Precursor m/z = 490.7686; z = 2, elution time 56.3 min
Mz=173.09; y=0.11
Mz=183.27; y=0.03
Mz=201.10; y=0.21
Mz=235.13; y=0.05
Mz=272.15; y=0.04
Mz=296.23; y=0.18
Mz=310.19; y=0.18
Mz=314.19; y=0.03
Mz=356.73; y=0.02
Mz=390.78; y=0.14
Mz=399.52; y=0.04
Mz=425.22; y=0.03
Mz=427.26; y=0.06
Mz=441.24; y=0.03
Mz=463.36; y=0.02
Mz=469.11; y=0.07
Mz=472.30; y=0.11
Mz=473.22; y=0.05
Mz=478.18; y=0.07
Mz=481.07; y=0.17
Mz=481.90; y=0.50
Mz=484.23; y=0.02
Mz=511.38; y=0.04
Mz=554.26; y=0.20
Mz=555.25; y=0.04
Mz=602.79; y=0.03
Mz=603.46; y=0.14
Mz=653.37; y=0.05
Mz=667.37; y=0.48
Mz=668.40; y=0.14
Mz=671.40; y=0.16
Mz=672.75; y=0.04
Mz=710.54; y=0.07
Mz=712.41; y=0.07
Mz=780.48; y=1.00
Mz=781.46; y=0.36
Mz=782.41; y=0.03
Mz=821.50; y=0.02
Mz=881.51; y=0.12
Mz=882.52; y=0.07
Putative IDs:
1. VTIIEDYK (confidence 0.99)
Modified residues: none
Molecular formula: C45H73N9O15
Intensity explained: 79%
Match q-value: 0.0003
Protein's organism: Thermaerobacillus caldiproteolyticus
Precursor neutral mass: 979.523 Da
Residues the ladder does not order: Y7-K8
Annotated peaks: 310.19 -> y2 | 425.22 -> y3 | 554.26 -> y4 | 667.37 -> y5 | 780.48 -> y6 | 390.78 -> y6 2+ | 881.51 -> y7 | 441.24 -> y7 2+ | 201.10 -> b2 | 314.19 -> b3 | 427.26 -> b4 | 671.40 -> b6 | 183.27 -> b2-H2O | 296.23 -> b3-H2O | 653.37 -> b6-H2O | 173.09 -> a2 | 481.90 -> precursor-H2O 2+ | 555.25 -> y4 iso1 | 668.40 -> y5 iso1 | 781.46 -> y6 iso1 | 882.52 -> y7 iso1

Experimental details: Biological source: Thermaerobacillus caldiproteolyticus. Secreted proteases of a thermophilic deep-sea hydrothermal vent bacterium were surveyed to understand its role in organic nitrogen degradation. The strain was grown in casein medium and the culture supernatant proteome was analysed in a single run. Protein cleavage by trypsin. Spectra were acquired by CID fragmentation; the instrument was LTQ Orbitrap Elite. Fragment tolerance: 0.5 m/z.